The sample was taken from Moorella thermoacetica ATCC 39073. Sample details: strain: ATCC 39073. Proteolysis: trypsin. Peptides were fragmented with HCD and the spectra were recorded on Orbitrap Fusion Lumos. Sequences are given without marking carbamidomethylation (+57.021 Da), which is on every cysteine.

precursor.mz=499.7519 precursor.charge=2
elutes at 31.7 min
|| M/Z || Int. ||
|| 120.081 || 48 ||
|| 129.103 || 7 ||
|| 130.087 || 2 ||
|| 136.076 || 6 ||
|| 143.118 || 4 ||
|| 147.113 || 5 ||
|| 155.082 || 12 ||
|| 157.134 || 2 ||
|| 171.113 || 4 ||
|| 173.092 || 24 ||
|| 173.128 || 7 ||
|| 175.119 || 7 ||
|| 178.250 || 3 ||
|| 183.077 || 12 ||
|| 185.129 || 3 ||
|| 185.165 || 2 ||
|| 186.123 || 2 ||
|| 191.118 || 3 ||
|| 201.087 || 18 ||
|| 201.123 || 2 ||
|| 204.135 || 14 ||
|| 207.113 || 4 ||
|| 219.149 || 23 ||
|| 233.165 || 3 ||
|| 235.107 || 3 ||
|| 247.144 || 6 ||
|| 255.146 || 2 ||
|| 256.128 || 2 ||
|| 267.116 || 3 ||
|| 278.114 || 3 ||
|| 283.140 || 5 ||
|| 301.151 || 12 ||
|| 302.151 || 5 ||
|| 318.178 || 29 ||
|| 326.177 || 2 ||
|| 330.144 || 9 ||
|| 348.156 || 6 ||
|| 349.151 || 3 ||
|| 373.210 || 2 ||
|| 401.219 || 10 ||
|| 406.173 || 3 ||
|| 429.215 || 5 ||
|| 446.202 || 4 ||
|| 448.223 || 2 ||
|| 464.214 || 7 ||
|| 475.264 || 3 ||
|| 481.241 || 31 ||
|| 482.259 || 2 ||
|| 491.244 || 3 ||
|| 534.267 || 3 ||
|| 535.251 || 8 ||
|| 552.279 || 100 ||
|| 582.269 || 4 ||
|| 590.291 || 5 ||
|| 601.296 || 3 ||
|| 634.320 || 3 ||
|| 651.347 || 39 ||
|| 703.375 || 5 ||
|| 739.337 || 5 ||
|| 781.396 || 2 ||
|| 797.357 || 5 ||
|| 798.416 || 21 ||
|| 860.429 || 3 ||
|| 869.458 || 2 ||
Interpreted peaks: 120.081 immonium F | 129.103 y1-18 | 130.087 y1-17 | 136.076 immonium Y | 143.118 int. VA-28 | 147.113 y1 | 171.113 int. VA | 173.092 a2 | 183.077 b2-18 | 186.123 y2-18 | 201.087 b2 | 204.135 y2 | 207.113 int. AY-28 | 219.149 int. FV-28 | 235.107 int. AY | 247.144 int. FV | 278.114 int. YN | 301.151 y3-17 | 318.178 y3 | 326.177 y6^2 | 330.144 b3-18 | 348.156 b3 | 349.151 int. AYN | 406.173 int. AYNG | 429.215 b4-18 | 448.223 int. VAYN | 464.214 y4-17 | 481.241 y4 | 535.251 y5-17 | 552.279 y5 | 634.320 y6-17 | 651.347 y6 | 781.396 y7-17 | 798.416 y7 | 869.458 y8
Candidate: EAFVAYNGK, very strong
Modified residues: none
Formula: C46H67N11O14
Calculated mass: 997.4869 Da
Matched intensity: 80%
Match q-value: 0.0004
Measured neutral mass: 997.489 Da